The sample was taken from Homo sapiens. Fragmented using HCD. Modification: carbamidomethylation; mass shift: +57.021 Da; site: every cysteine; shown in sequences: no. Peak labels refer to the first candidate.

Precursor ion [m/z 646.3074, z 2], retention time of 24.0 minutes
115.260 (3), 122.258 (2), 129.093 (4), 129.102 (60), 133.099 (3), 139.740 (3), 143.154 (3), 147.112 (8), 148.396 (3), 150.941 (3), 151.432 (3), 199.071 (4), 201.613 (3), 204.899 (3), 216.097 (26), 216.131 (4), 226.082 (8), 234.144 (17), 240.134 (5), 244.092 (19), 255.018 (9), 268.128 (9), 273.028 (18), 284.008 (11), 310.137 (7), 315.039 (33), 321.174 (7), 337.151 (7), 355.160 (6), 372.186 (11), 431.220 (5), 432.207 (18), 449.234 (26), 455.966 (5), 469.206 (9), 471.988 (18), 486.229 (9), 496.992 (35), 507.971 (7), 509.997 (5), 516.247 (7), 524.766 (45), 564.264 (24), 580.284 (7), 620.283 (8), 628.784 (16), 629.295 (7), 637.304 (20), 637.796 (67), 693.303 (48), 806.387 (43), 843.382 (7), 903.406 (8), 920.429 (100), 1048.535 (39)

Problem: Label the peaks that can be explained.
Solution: 147.112 y1 +K, 234.144 y2 +S, 321.174 y3 +S, 449.234 y4 +Q, 564.264 y5 +D, 693.303 y6 +E, 806.387 y7 +L, 920.429 y8 +N, 524.766 y9++ +K, 244.092 b2 +NE, 372.186 b3 +K, 486.229 b4 +N, 843.382 b7 +LED, 129.102 y1-H2O, 216.131 y2-H2O, 431.220 y4-H2O, 432.207 y4-NH3, 903.406 y8-NH3, 516.247 y9-NH3++, 580.284 y10-H2O++, 226.082 b2-H2O, 355.160 b3-NH3, 469.206 b4-NH3, 216.097 a2, 637.304 precursor-H2O++, 637.796 precursor-NH3++

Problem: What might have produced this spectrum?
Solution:
  NEKNLEDQSSK (confidence 99%)